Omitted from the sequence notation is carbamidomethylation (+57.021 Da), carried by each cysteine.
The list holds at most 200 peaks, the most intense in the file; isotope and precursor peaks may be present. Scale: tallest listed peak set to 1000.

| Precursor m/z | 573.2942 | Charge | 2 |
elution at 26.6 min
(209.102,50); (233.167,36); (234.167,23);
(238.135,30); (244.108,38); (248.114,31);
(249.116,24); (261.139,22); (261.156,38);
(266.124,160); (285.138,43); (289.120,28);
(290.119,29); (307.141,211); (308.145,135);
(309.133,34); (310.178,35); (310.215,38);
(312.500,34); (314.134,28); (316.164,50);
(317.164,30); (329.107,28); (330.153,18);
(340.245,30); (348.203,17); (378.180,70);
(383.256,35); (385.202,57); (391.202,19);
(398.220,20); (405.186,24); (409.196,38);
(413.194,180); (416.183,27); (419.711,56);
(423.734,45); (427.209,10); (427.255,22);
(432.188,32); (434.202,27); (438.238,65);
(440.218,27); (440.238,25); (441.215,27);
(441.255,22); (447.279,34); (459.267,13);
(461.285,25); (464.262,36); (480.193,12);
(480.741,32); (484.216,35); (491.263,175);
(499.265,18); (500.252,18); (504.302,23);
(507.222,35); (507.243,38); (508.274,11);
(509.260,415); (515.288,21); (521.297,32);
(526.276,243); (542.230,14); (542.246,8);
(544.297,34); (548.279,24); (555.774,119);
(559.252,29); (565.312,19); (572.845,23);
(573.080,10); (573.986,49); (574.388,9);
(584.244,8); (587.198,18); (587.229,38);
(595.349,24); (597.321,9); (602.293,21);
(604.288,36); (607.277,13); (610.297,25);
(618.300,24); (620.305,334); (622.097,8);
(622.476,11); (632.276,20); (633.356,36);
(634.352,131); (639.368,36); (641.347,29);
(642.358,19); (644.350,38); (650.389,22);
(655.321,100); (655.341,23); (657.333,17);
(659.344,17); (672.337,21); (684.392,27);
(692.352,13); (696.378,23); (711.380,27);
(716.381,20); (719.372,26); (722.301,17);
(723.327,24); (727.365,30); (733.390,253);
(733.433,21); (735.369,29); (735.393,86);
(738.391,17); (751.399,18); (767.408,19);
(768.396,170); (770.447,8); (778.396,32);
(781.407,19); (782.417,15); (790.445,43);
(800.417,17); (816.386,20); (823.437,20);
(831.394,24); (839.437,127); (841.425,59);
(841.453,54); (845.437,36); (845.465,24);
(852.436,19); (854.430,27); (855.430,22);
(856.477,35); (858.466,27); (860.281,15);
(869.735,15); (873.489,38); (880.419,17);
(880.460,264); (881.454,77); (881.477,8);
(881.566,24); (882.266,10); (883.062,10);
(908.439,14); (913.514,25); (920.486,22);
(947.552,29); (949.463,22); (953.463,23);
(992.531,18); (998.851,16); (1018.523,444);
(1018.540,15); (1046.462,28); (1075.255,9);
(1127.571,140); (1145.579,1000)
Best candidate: GAHFIELACK
P(correct): 0.99
Also possible: none in contention
Calculated monoisotopic mass: 1144.5699 Da; Error: +3.4 ppm; Bond coverage: 7 of 9; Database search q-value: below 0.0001; Source protein: Methylcrotonyl-CoA carboxylase carboxyl transferase subunit (CCNA_02252, A0A0H3CBL1); Location: 356-365; Species: Caulobacter vibrioides; Precursor neutral mass: 1144.574 Da
Annotated peaks: 248.114 b3-18 | 266.124 b3 | 290.119 y2-17 | 307.141 y2 | 378.180 y3 | 398.220 internal-HFI | 413.194 b4 | 427.255 internal-IELA | 491.263 y4 | 500.252 y8-18^2 | 509.260 y8^2 | 526.276 b5 | 602.293 y5-18 | 620.305 y5 | 655.321 b6 | 733.390 y6 | 768.396 b7 | 839.437 b8 | 880.460 y7 | 1145.579 parent

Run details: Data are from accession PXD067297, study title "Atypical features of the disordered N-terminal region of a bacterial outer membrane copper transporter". Sample from Caulobacter vibrioides NA1000. Sample conditions: strain: NA1000; medium: PYE. Digestion protease: trypsin. What were the spectra measured on? timsTOF Pro.